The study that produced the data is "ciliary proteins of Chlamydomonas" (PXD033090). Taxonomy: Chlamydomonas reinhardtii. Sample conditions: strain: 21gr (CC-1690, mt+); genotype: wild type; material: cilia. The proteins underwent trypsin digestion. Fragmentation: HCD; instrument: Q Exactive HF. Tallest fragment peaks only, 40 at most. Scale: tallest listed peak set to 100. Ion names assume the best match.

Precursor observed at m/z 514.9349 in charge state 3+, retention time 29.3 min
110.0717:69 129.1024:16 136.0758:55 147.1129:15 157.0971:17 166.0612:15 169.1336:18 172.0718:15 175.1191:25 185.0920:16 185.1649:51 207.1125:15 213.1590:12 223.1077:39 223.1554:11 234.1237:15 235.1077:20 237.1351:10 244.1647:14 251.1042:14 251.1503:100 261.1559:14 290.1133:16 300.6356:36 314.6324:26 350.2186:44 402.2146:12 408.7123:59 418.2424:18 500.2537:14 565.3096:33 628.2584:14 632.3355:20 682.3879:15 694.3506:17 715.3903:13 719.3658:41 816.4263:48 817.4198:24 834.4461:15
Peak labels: 147.1129 (y1 +K), 628.2584 (b5), 314.6324 (b5²⁺), 129.1024 (y1-H2O), 694.3506 (y13-H2O²⁺), 110.0717 (imm. H)
Candidates:
1. HHDTHVPSMLAVAK (prob. 60%)
2. anything else (prob. 40%)
Precursor neutral mass: 1541.783 Da